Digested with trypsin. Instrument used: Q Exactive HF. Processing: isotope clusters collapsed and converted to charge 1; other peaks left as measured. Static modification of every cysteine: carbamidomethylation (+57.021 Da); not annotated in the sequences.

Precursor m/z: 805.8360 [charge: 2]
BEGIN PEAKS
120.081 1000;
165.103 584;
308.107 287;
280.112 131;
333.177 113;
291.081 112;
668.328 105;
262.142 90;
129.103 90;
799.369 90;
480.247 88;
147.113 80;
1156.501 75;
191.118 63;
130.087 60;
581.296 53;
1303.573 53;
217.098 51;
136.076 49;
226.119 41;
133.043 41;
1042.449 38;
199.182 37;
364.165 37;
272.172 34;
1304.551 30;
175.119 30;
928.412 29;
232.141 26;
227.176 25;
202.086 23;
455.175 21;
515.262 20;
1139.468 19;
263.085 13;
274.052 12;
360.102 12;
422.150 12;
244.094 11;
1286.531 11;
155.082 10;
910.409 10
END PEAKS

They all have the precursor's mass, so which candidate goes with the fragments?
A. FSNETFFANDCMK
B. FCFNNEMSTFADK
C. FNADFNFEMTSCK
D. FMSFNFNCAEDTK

B (FCFNNEMSTFADK).

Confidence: very strong, 99%
Fragment matches: F immonium (120.081); y1-18 (129.103); y1-17 (130.087); C(cam) immonium (133.043); y1 (147.113); internal NE (244.094); y2 (262.142); a2 (280.112); b2 (308.107); y3 (333.177); internal CFN (422.150); b3 (455.175); y4 (480.247); y5 (581.296); y6 (668.328); y7 (799.369); y8-18 (910.409); y8 (928.412); y9 (1042.449); y10-17 (1139.468); y10 (1156.501); y11-17 (1286.531); y11 (1303.573)